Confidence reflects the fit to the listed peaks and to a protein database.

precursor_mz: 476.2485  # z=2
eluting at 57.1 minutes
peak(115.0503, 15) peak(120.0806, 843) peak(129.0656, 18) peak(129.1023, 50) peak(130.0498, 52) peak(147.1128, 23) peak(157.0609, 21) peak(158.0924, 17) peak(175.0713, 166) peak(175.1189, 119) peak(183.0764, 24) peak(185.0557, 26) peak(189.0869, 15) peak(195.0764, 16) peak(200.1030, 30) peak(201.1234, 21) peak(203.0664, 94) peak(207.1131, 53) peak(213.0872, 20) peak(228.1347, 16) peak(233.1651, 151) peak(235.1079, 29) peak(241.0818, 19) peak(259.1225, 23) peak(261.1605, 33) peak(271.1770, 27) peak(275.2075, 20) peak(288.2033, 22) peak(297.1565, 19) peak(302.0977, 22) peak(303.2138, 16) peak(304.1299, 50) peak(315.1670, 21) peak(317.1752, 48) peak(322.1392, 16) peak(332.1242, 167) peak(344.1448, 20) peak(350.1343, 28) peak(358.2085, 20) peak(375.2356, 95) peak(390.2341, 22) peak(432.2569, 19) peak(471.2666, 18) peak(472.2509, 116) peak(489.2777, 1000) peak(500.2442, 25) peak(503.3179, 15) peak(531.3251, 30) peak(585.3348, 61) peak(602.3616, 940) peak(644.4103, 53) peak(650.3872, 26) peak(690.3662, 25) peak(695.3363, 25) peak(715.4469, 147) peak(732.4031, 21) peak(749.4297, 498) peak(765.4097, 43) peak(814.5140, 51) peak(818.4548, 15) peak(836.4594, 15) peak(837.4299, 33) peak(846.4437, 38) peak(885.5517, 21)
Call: DSFINSLR
Assignment confidence: confident
Other possibilities: nothing close
Molecular formula: C41H66N12O14
Precursor mass error: +0.3 ppm
Share of listed intensity explained: 81%
Backbone bonds with an ion: 7 of 7
Residues whose order the peaks leave open: none
Marked peaks:
175.12	y1
288.20	y2
375.24	y3
489.28	y4
602.36	y5
749.43	y6
836.46	y7
203.07	b2
350.13	b3
158.09	y1-NH3
271.18	y2-NH3
358.21	y3-NH3
471.27	y4-H2O
472.25	y4-NH3
585.33	y5-NH3
732.40	y6-NH3
818.45	y7-H2O
185.06	b2-H2O
332.12	b3-H2O
175.07	a2
322.14	a3
201.12	SL internal
207.11	SF-CO internal
228.13	IN internal
233.17	FI-CO internal
235.11	SF internal
261.16	FI internal
297.16	INS-H2O internal
315.17	INS internal
120.08	imm F
Likely interfering peptide: AQLDDAVALVEKR [z=3] - b2 200.10, y2 303.21, y3 432.26, y4 531.33, y5 644.41, y6 715.45, y7 814.51, y8 885.55

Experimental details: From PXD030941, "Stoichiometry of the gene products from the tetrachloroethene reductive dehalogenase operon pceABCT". enzyme=trypsin. Acquired on Orbitrap Exploris 480.